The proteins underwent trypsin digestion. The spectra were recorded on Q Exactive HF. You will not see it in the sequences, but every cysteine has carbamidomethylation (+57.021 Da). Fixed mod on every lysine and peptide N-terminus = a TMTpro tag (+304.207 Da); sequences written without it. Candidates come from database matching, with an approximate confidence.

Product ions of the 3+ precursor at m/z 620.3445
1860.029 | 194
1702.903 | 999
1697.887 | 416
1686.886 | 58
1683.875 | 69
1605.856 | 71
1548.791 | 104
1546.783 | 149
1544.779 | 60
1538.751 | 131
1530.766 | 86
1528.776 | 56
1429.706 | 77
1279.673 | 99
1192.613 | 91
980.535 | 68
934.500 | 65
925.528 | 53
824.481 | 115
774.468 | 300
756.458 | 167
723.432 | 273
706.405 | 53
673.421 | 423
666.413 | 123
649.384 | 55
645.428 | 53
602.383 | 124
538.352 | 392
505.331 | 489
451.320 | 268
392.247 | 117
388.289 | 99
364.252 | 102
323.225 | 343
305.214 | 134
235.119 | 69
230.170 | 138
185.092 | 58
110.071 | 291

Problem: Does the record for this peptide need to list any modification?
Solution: No reportable modification.

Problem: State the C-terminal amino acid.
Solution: Lysine (K)

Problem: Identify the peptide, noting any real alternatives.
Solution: SLPATCTTGQSK (99%)

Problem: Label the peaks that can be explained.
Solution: 505.331 b2, 673.421 b4, 538.352 y2, 774.468 b5, 723.432 y4, 451.320 y1, 756.458 b5-18, 305.214 intact tag, 602.383 b3, 666.413 y3, 392.247 b1, 824.481 y5, 364.252 a1, 934.500 b6, 649.384 y3-17, 645.428 a4, 925.528 y6, 706.405 y4-17

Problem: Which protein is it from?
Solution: Oxysterol-binding protein (Osbpl6, A6HMH4), residues 236 to 247.

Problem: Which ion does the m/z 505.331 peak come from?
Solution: At m/z 505.331: b2, corresponding to the first 2 residues (SL), charge 1+.

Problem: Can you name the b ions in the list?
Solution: b1, b2, b3, b4, b5 and b6.

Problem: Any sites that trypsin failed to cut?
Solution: No site was missed.